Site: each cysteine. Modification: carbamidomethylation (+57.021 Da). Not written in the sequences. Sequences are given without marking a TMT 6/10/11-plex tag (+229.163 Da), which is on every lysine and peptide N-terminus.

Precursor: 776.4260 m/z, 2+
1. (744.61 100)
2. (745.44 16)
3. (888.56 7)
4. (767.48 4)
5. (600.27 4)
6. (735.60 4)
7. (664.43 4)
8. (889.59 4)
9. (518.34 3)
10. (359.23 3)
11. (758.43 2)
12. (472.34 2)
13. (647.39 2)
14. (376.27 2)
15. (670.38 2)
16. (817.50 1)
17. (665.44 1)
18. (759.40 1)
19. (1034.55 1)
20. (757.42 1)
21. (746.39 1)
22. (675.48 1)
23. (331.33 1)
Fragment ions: {"376.27": "y1 +K", "518.34": "y3 +AA", "647.39": "y4 +E", "888.56": "y7 +AGI", "664.43": "b4", "1034.55": "b8", "359.23": "y1-NH3", "767.48": "precursor-H2O²⁺", "665.44": "b4+i", "889.59": "y7+i"}
Putative peptide: TAM(ox)DAGIEAAK (prob. 0.90)
PTMs: oxidation on M3
Chemical formula: C60[13C]8H116N14[15N]2O22S
Calculated monoisotopic mass: 1550.8380 Da
Share of listed intensity explained: 18%
Bonds covered: 4 of 10
Species: Synechococcus elongatus
Neutral mass: 1550.837 Da

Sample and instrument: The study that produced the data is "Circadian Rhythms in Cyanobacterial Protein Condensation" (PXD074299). The sample is from Synechococcus elongatus PCC 7942 = FACHB-805. Experimental condition: strain: PCC 7942; time: dawn; extract: soluble supernatant fraction. Cleaved with trypsin. MS instrument: Orbitrap Fusion Lumos | fragmentation: CID. The fragment scans are low resolution (about ±0.5 m/z).